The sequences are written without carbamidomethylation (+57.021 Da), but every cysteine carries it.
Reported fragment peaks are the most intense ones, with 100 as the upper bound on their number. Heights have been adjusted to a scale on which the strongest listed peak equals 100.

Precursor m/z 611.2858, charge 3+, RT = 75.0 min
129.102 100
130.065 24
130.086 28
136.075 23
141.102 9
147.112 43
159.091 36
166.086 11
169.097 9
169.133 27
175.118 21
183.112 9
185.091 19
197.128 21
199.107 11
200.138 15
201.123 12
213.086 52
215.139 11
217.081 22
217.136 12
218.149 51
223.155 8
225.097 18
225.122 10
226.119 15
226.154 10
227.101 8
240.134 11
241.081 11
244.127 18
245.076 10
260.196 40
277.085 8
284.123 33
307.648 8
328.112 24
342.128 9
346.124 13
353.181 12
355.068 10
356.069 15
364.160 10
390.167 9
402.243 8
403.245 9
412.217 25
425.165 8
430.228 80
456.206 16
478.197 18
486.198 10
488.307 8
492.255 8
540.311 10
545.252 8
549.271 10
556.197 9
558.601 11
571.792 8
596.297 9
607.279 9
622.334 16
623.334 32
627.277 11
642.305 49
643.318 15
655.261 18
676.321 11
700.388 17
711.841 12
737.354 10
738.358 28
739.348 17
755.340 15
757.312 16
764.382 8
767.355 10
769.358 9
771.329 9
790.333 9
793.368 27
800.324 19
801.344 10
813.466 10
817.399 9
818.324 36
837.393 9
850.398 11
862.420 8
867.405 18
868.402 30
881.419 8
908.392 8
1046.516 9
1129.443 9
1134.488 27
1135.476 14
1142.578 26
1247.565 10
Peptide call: HSSDEVYHIM[Oxidation]ELDLK
Conf.: 90%
Elemental formula: C79H122N20O28S; Theoretical neutral mass: 1830.8458 Da; Precursor mass error: -5.6 ppm; Matched intensity: 28%; Backbone bonds with an ion: 9 of 14; Protein: Failed axon connections homolog (MEDL_21447, A0A8S3RQK6); Location: 187-201
Matched peaks:
129.10 y1-H2O
130.09 y1-NH3
136.08 immonium Y
147.11 y1
225.10 b2
260.20 y2
430.23 y7-H2O++
478.20 b8++
488.31 y4
556.20 b5
655.26 b6
700.39 y6-CH4SO
764.38 y6
790.33 a7
800.32 b7-H2O
813.47 y7-CH4SO
818.32 b7

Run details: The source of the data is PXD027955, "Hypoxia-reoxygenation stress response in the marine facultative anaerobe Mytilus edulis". The material is from Mytilus edulis. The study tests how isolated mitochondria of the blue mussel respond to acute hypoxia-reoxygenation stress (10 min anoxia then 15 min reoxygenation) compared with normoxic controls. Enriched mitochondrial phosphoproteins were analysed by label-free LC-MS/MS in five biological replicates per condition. Recorded for this sample: material: digestive gland mitochondria; extract: phosphoprotein enrichment; treatment: normoxic control. Cleavage enzyme: trypsin. Acquisition was done on Q Exactive.